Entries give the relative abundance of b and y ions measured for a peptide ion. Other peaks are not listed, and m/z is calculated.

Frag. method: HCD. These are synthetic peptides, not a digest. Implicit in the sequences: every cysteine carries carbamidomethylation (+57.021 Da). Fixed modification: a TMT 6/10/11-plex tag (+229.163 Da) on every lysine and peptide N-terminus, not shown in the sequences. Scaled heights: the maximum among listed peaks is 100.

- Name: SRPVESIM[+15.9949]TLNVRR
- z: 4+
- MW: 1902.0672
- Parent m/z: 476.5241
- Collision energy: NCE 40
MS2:
175.119 = 100 <y1>, 215.648 = 7 <y3++>, 237.155 = 30 <b2++>, 272.669 = 6 <y4++>, 285.682 = 1 <b3++>, 317.202 = 12 <b1>, 329.211 = 55 <y5++>, 331.220 = 6 <y2>
335.216 = 9 <b4++>, 379.735 = 16 <y6++>, 399.737 = 41 <b5++>, 412.224 = 3 <y10+++>, 430.288 = 6 <y3>, 443.253 = 99 <b6++>, 499.795 = 65 <b7++>, 544.331 = 16 <y4>
573.313 = 16 <b8++>, 617.832 = 1 <y10++>, 623.837 = 3 <b9++>, 657.415 = 7 <y5>, 669.424 = 1 <b4>, 758.463 = 4 <y6>, 798.467 = 12 <b5>, 885.499 = 16 <b6>
998.583 = 7 <b7>
//

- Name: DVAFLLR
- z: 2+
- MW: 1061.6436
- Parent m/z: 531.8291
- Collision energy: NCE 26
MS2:
175.119 = 100 <y1>, 345.197 = 29 <b1>, 444.266 = 12 <b2>, 515.303 = 18 <b3>, 619.393 = 12 <y5>, 662.371 = 41 <b4>, 718.461 = 29 <y6>, 775.455 = 82 <b5>
888.539 = 65 <b6>
//

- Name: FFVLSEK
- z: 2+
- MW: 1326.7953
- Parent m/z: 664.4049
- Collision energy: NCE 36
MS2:
376.276 = 57 <y1>, 377.239 = 86 <b1>, 505.318 = 27 <y2>, 524.307 = 100 <b2>, 592.350 = 90 <y3>, 623.375 = 100 <b3>, 705.434 = 91 <y4>, 736.460 = 58 <b4>
804.503 = 53 <y5>, 823.492 = 23 <b5>, 951.571 = 74 <y6>, 952.534 = 35 <b6>
//

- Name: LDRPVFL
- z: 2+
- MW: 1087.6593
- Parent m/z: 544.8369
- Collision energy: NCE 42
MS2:
132.102 = 17 <y1>, 279.170 = 70 <y2>, 343.254 = 52 <b1>, 356.221 = 13 <b4++>, 405.755 = 26 <b5++>, 458.281 = 100 <b2>, 479.290 = 11 <b6++>, 614.382 = 20 <b3>
631.393 = 52 <y5>, 746.420 = 20 <y6>, 810.503 = 2 <b5>
//

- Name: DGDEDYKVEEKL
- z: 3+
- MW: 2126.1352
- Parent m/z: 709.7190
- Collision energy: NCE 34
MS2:
345.197 = 28 <b1>, 402.219 = 3 <b2>, 489.360 = 18 <y2>, 517.246 = 42 <b3>, 602.389 = 10 <y6++>, 618.402 = 16 <y3>, 641.322 = 24 <b7++>, 646.288 = 7 <b4>
683.921 = 100 <y7++>, 690.856 = 11 <b8++>, 741.434 = 10 <y8++>, 747.445 = 19 <y4>, 755.377 = 18 <b9++>, 761.315 = 62 <b5>, 805.956 = 24 <y9++>, 819.899 = 13 <b10++>
846.513 = 17 <y5>, 863.469 = 3 <y10++>, 891.980 = 20 <y11++>, 924.378 = 5 <b6>
//

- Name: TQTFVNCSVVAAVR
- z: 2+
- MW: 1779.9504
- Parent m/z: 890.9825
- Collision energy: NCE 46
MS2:
175.119 = 100 <y1>, 274.187 = 10 <y2>, 331.218 = 56 <b1>, 345.224 = 7 <y3>, 416.262 = 14 <y4>, 431.234 = 5 <y8++>, 459.276 = 55 <b2>, 515.330 = 10 <y5>
560.324 = 80 <b3>, 614.398 = 7 <y6>, 701.430 = 7 <y7>, 707.393 = 84 <b4>, 806.461 = 37 <b5>, 861.461 = 5 <y8>, 920.504 = 19 <b6>, 975.504 = 4 <y9>
1074.572 = 3 <y10>, 1080.535 = 3 <b7>, 1167.567 = 4 <b8>, 1221.641 = 2 <y11>, 1322.688 = 1 <y12>
//